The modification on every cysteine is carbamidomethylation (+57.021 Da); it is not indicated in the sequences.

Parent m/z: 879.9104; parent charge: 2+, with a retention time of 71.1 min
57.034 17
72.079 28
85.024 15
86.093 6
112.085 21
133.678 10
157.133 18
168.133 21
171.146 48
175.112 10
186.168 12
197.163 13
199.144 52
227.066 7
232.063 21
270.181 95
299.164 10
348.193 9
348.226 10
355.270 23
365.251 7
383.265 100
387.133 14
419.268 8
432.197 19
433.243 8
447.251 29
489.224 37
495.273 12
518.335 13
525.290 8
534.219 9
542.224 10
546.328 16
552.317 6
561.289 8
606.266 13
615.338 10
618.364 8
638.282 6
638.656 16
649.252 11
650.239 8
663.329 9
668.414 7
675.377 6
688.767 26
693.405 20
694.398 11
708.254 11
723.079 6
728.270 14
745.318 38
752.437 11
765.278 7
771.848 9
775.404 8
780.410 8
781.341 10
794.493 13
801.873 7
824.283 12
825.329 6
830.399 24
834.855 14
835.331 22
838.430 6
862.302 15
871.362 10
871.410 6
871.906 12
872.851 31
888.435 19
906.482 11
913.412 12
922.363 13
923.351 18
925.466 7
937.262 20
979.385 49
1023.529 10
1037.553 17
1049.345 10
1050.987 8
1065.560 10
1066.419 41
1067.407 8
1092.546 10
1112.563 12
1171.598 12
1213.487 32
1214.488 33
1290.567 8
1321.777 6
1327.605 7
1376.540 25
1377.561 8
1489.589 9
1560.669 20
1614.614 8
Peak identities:
72.08 → immonium V
171.15 → a2
199.14 → b2
270.18 → b3
348.19 → int. AIY
355.27 → a4
365.25 → b4-H2O
383.27 → b4
432.20 → y3
489.22 → y4
518.34 → a5
546.33 → b5
649.25 → y5
675.38 → b6-H2O
693.41 → b6
745.32 → y12^2
835.33 → y6
906.48 → b9-H2O
922.36 → y7
979.39 → y8
1066.42 → y9
1092.55 → b10-H2O
1213.49 → y10
1214.49 → y10 M+1
1327.61 → b12
1376.54 → y11
1560.67 → y13
Plausible peptides:
1. VVAIYFSGSWCGPCR: very strong, 99%
Monoisotopic mass: 1757.8018 Da
Matched intensity: 48%
Backbone bonds with an ion: 11 of 14
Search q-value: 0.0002
Protein match: protein-disulfide reductase (L484_027762, W9S1Q2)
Precursor neutral mass: 1757.806 Da

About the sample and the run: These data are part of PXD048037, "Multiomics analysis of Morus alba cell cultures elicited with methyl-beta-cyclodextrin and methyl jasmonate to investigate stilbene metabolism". Derived from Morus alba. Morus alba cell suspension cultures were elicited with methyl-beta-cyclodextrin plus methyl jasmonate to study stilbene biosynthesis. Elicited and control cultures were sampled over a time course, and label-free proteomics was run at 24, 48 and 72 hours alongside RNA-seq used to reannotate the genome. Recorded for this sample: material: suspension culture cells; extract: total protein, phenol extraction, tryptic digest; time: 48 h. The proteins were cleaved with trypsin. The instrument in this experiment was 6550 iFunnel Q-TOF LC/MS; ions were fragmented by CID.